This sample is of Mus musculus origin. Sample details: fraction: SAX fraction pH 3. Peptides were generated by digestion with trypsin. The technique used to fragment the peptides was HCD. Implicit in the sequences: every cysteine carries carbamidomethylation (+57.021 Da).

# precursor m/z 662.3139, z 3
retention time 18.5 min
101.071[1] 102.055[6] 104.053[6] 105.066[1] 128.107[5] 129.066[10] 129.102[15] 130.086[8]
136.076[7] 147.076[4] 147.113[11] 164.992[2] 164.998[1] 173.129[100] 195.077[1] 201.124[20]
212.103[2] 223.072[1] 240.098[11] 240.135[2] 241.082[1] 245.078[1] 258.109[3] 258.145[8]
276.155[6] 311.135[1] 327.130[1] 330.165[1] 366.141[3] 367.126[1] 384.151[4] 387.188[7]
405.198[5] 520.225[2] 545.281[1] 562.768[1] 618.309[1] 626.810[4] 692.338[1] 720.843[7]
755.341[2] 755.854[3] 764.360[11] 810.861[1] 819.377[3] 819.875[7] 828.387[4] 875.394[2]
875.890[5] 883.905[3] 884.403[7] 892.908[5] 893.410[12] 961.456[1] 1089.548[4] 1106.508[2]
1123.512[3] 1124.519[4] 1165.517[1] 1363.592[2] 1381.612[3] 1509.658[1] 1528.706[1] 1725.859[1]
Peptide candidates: {"SIEQSGMYGVREKDEEK": "99%"}
PTMs: none; Theoretical neutral mass: 1983.9208 Da; Backbone bonds with an ion: 11 of 16; Protein match: Protein CEBPZOS (Cebpzos, Q8BTE5); Protein's organism: Mus musculus
Peak annotations: 101.071 (Imm-Q), 102.055 (Imm-E), 104.053 (Imm-M), 129.102 (y1-H2O), 130.086 (y1-NH3), 136.076 (Imm-Y), 147.113 (y1), 173.129 (a2), 201.124 (b2), 240.098 (int(EQ-H2O)), 245.078 (int(DE)), 258.109 (int(EQ)), 258.145 (y2-H2O), 276.155 (y2), 330.165 (b3), 387.188 (y3-H2O), 405.198 (y3), 520.225 (y4), 545.281 (y9 2+), 626.810 (y10 2+), 692.338 (y11 2+), 720.843 (y12 2+), 764.360 (y13 2+), 819.377 (y14-H2O 2+), 819.875 (y14-NH3 2+), 828.387 (y14 2+), 883.905 (y15-H2O 2+), 884.403 (y15-NH3 2+), 892.908 (y15 2+), 1089.548 (y9)